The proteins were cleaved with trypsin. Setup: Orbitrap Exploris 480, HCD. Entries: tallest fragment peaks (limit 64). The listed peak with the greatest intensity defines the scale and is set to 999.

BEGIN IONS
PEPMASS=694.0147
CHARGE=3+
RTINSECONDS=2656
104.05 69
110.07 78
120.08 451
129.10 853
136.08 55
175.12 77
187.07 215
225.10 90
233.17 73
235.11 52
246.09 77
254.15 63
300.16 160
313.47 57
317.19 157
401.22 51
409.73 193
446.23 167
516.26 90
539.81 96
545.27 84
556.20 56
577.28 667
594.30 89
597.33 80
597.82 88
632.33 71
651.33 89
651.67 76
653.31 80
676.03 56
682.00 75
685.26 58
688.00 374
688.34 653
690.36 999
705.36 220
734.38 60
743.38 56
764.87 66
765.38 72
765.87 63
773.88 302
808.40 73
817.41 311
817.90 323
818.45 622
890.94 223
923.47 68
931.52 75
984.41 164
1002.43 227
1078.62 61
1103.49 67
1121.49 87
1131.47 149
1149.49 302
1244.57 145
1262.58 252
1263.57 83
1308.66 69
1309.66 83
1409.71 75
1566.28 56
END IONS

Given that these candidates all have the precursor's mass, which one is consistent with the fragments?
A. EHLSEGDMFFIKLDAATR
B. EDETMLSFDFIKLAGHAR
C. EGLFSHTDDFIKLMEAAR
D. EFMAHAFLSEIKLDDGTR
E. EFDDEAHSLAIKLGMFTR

It is C, EGLFSHTDDFIKLMEAAR. Looking at matched b and y ions, we get 1 for A, 1 for B, 23 for C, 1 for D and 1 for E.

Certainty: very high, 99%
Fragment annotation:
ion	m/z
imm M	104.05
imm H	110.07
imm F	120.08
y(1)	175.12
b(2)	187.07
internal SH	225.10
internal FS	235.11
b(3)	300.16
y(3)	317.19
y(7)-NH3(2+)	401.22
y(7)(2+)	409.73
y(4)	446.23
y(9)(2+)	539.81
y(5)	577.28
y(15)(3+)	594.30
y(10)(2+)	597.33
b(6)-H2O	653.31
p-H2O(3+)	688.00
p-NH3(3+)	688.34
y(6)	690.36
y(12)(2+)	705.36
b(13)-H2O(2+)	743.38
y(13)-H2O(2+)	764.87
y(13)-NH3(2+)	765.38
y(13)(2+)	773.88
y(14)-H2O(2+)	808.40
y(14)(2+)	817.41
b(14)(2+)	817.90
y(7)	818.45
y(15)(2+)	890.94
y(8)	931.52
b(9)-H2O	984.41
b(9)	1002.43
y(9)	1078.62
a(10)	1121.49
b(10)-H2O	1131.47
b(10)	1149.49
b(11)-H2O	1244.57
b(11)	1262.58
y(11)	1308.66
y(11) iso1	1309.66
y(12)	1409.71